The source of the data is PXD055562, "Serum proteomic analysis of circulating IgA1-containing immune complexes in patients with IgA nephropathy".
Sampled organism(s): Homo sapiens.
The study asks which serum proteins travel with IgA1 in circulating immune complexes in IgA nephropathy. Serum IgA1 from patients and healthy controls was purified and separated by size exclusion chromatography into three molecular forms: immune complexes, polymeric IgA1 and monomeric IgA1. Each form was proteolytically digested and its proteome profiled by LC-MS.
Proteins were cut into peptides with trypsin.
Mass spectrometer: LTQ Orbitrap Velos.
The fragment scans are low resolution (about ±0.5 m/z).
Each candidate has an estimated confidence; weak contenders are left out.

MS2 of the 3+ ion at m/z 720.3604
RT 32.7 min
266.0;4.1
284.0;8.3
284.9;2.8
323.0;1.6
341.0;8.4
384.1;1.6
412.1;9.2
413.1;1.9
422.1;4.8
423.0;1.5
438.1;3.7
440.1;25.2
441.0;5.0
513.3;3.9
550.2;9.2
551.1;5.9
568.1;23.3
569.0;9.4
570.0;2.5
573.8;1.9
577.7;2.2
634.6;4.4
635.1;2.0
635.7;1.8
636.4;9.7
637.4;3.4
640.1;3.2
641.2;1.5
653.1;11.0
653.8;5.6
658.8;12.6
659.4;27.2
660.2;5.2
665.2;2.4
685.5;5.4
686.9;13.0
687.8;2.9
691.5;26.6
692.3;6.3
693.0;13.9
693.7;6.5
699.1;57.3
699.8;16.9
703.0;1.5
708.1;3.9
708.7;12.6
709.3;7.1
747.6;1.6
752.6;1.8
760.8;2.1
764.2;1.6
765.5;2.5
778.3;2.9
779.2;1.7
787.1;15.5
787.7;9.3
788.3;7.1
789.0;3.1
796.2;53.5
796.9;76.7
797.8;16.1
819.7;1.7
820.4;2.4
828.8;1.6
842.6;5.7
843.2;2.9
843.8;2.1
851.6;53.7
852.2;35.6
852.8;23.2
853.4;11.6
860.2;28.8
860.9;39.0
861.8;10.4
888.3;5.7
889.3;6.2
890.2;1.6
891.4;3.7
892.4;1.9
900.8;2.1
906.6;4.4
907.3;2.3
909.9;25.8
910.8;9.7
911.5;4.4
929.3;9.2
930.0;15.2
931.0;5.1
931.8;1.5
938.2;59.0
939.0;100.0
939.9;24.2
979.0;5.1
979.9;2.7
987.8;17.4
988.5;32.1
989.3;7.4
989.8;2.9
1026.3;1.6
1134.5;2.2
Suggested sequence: SPVGVQPILNEHTFCVGM[Oxidation]SK, probability 99%
Formula: C94H151N25O29S2
Matched intensity: 37%
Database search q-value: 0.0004
Protein's organism: Homo sapiens
Fragment assignments: 266.0 = b3-H2O, 284.0 = b3, 341.0 = b4, 412.1 = a5, 422.1 = b5-H2O, 423.0 = b5-H2O M+1, 438.1 = y4, 440.1 = b5, 441.0 = b5 M+1, 550.2 = b6-H2O, 568.1 = b6, 569.0 = b6 M+1, 577.7 = y10 2+, 634.6 = y11 2+, 636.4 = b12 2+, 640.1 = y6, 641.2 = y6 M+1, 665.2 = b7, 686.9 = b13 2+, 691.5 = y12 2+ or y19 3+, 778.3 = b8, 779.2 = b8 M+1, 787.1 = y7, 796.2 = y14 2+, 860.2 = y15 2+, 888.3 = y8, 891.4 = b9, 892.4 = b9 M+1, 909.9 = y16 2+, 939.0 = y17 2+, 987.8 = y18 2+, 1134.5 = b11